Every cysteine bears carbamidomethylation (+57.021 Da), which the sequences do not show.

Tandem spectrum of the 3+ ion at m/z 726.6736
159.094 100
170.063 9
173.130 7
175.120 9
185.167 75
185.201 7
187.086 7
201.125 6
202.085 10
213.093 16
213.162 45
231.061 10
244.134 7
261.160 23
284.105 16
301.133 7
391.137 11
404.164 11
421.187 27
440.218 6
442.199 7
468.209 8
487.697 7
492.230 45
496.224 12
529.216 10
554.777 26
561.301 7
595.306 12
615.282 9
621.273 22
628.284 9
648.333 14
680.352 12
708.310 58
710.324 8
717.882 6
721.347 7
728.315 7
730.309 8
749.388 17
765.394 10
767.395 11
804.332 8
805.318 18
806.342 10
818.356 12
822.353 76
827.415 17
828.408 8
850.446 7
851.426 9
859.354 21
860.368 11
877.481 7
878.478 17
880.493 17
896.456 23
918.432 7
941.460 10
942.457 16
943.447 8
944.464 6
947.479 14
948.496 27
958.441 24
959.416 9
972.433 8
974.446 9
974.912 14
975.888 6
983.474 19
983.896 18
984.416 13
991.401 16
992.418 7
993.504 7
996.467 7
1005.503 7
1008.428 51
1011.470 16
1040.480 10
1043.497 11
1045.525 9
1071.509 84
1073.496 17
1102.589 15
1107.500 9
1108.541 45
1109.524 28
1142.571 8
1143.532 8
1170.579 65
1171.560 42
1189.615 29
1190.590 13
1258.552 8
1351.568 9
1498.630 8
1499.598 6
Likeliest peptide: VLMAQHFDEVWNSEACNK
Match confidence: 99%
Modified residues: only the fixed ones
Chemical formula: C94H140N26O30S2
Mass error: +14.7 ppm
Intensity explained: 50%
Bonds covered: 13 of 17
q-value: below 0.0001
Taxon: Homo sapiens
Assignments: 159.094 = imm. W | 1071.509 = b9 | 822.353 = y7 | 185.167 = a2 | 1170.579 = b10 | 708.310 = y6 | 1008.428 = y8 | 213.162 = b2 | 492.230 = y4 | 421.187 = y3 | 261.160 = y2 | 621.273 = y5 | 805.318 = y7-NH3 | 827.415 = b7 | 942.457 = b8 | 991.401 = y8-NH3 | 974.912 = y16-NH3(2+) | 680.352 = b6 | 818.356 = y13(2+) | 404.164 = y3-NH3 | 202.085 = NS internal | 959.416 = b16(2+) | 1351.568 = y11 | 1107.500 = y9 | 1142.571 = a10 | 1498.630 = y12 | 468.209 = MAQH internal | 804.332 = y7-H2O | 244.134 = y2-NH3 | 301.133 = WN internal

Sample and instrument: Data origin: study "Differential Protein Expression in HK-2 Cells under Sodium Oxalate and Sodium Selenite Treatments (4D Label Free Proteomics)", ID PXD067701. This sample is of Homo sapiens origin. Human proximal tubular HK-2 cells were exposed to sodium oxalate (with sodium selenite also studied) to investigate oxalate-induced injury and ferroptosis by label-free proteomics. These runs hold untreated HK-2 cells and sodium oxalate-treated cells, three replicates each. Recorded for this sample: strain: HK-2; material: cells; treatment: sodium oxalate. Digestion was done with trypsin. MS2 spectra: HCD, acquired on Q Exactive.